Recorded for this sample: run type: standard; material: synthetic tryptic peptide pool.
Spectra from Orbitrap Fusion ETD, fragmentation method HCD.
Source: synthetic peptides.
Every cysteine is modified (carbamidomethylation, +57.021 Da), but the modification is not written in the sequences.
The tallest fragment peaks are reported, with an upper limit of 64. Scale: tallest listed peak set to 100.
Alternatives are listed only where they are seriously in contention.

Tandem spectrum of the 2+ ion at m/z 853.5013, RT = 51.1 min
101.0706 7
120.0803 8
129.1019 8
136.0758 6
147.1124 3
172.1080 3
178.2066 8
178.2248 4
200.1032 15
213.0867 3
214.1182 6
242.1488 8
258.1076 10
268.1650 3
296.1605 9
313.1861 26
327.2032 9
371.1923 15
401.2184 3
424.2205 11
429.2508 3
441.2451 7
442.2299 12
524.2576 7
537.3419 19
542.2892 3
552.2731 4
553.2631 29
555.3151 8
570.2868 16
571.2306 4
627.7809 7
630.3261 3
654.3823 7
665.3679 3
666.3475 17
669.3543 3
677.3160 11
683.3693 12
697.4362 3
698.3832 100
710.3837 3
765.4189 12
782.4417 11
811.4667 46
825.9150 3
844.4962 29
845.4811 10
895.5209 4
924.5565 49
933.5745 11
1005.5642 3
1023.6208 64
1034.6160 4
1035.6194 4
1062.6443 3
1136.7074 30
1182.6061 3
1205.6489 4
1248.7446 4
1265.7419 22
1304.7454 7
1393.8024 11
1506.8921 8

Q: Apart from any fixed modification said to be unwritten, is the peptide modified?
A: No, none.

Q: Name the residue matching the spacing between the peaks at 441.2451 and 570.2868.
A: The residue matching the gap of 129.0417 is glutamate (E), residue mass 129.0426.

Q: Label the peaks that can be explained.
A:
* 401.2184 = y3
* 698.3832 = y6
* 811.4667 = y7
* 924.5565 = y8
* 1023.6208 = y9
* 1136.7074 = y10
* 1265.7419 = y11
* 1393.8024 = y12
* 1506.8921 = y13
* 200.1032 = b2
* 313.1861 = b3
* 441.2451 = b4
* 570.2868 = b5
* 683.3693 = b6
* 782.4417 = b7
* 895.5209 = b8
* 296.1605 = b3-NH3
* 424.2205 = b4-NH3
* 552.2731 = b5-H2O
* 553.2631 = b5-NH3
* 665.3679 = b6-H2O
* 666.3475 = b6-NH3
* 765.4189 = b7-NH3
* 101.0706 = a1
* 172.1080 = a2
* 542.2892 = a5
* 844.4962 = precursor-H2O++
* 242.1488 = internal LQ
* 258.1076 = internal QE
* 371.1923 = internal LQE
* 442.2299 = internal ALQE

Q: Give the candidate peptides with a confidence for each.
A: QALQEIVILPSLRPE
Confidence: near certain

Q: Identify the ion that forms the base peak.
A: The peak at m/z 698.3832 is the ion y6, which here means the last 6 residues (PSLRPE), charge 1+.

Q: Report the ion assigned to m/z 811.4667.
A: The signal at m/z 811.4667 is annotated y7: the last 7 residues (LPSLRPE), charge 1+.

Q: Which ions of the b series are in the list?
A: b2, b3, b4, b5, b6, b7 and b8.

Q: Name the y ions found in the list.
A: y3, y6, y7, y8, y9, y10, y11, y12 and y13.